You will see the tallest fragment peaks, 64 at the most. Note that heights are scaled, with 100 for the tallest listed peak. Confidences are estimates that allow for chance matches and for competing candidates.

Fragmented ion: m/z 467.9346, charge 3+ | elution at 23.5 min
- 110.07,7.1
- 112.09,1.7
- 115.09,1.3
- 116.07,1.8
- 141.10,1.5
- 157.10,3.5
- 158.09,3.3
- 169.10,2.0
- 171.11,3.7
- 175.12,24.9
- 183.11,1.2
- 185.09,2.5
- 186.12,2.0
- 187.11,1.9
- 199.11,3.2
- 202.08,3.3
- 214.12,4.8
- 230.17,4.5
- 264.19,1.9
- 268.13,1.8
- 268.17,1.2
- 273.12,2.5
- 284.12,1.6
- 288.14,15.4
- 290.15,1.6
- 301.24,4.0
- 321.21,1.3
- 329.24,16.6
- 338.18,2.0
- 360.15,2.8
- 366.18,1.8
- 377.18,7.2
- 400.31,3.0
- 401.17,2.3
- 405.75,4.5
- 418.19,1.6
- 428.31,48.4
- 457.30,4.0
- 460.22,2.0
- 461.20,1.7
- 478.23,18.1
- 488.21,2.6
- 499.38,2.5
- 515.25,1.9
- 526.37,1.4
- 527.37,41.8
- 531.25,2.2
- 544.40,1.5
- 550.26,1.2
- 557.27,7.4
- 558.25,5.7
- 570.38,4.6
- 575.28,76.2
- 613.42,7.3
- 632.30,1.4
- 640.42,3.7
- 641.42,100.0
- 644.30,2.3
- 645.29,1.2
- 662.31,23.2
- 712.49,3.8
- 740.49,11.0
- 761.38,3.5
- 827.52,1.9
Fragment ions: 112.09 is R-NH3 immonium | 157.10 is int(SP-CO) | 158.09 is y1-NH3 | 169.10 is int(VS-H2O) | 171.11 is int(PT-CO) | 175.12 is y1 | 185.09 is int(SP) | 186.12 is int(VN-CO) | 187.11 is int(VS) | 199.11 is int(PT) | 214.12 is int(VN) | 230.17 is whole tag | 273.12 is y2-NH3 | 288.14 is y5 2+ | 290.15 is y2 | 301.24 is a1 | 329.24 is b1 | 360.15 is y3-NH3 | 377.18 is y3 | 400.31 is a2 | 401.17 is int(PTSD) | 428.31 is b2 | 460.22 is y4-H2O | 461.20 is y4-NH3 | 478.23 is y4 | 499.38 is a3 | 527.37 is b3 | 557.27 is y5-H2O | 558.25 is y5-NH3 | 575.28 is y5 | 613.42 is a4 | 641.42 is b4 | 644.30 is y6-H2O | 645.29 is y6-NH3 | 662.31 is y6 | 712.49 is a5 | 740.49 is b5 | 761.38 is y7 | 827.52 is b6
ID: [TMT6plex]-VVVNVSPTSDR [99%]
Modifications: a TMT 6/10/11-plex tag on the N-terminus
Monoisotopic mass: 1400.7826 Da
Cleavages seen: 10 of 10
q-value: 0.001

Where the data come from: This one is from Chryseobacterium sp. P567. Recorded for this sample: strain: WX1; material: cells; time: 24 h; medium: doxycycline degradation medium. Proteins were digested with trypsin. Instrument: Orbitrap Exploris 480; fragmentation: HCD.